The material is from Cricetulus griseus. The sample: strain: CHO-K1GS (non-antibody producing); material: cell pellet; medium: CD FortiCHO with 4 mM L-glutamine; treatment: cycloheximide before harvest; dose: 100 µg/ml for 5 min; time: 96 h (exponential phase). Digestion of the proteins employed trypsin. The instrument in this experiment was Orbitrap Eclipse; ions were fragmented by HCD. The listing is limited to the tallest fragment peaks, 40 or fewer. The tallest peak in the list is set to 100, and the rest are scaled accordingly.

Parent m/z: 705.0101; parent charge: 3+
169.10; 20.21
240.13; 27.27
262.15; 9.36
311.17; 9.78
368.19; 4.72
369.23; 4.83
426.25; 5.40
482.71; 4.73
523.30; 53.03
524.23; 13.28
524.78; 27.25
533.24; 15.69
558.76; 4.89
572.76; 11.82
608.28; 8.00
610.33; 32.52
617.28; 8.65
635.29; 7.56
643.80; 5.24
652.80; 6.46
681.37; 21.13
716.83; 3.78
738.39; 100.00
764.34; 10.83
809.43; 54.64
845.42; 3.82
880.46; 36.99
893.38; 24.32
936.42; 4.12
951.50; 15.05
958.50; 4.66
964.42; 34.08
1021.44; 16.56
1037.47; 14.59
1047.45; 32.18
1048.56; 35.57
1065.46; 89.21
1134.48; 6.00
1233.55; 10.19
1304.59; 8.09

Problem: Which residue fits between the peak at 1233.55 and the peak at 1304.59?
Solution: The match is alanine (A): gap 71.04, residue mass 71.04.

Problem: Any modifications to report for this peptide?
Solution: Modifications to report: none.

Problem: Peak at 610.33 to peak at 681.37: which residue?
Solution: The distance between the peaks is 71.04, which fits the residue mass of alanine (A), 71.04.

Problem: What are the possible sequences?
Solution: RYWEEEATPAAAGASPGPPR (prob. 0.99)

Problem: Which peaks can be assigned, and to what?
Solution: 738.39: y8 | 1065.46: b8 | 809.43: y9 | 523.30: y5 | 880.46: y10 | 1048.56: y12 | 964.42: b7 | 610.33: y6 | 1047.45: b8-H2O | 240.13: int(PAA) | 524.78: y12^2+ | 893.38: b6 | 681.37: y7 | 169.10: int(PA) | 533.24: b8^2+ | 951.50: y11 | 1037.47: a8 | 524.23: b8-H2O^2+ | 572.76: b9-H2O^2+ | 764.34: b5 | 1233.55: b10 | 311.17: int(PAAA) | 262.15: y5^2+ | 617.28: b10^2+ | 1304.59: b11 | 608.28: b10-H2O^2+ | 635.29: b4 | 652.80: b11^2+ | 426.25: y4 | 643.80: b11-H2O^2+ | 369.23: y3 | 482.71: b7^2+ | 368.19: int(PAAAG) | 936.42: a7 | 716.83: b13^2+

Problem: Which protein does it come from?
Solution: WD repeat-containing protein 46 (Wdr46, A0A9J7J6X9), residues 27 to 46; it is shared, with other genes numbering 1.

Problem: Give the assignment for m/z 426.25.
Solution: The m/z 426.25 peak is y4, meaning the last 4 residues (GPPR), charge 1+.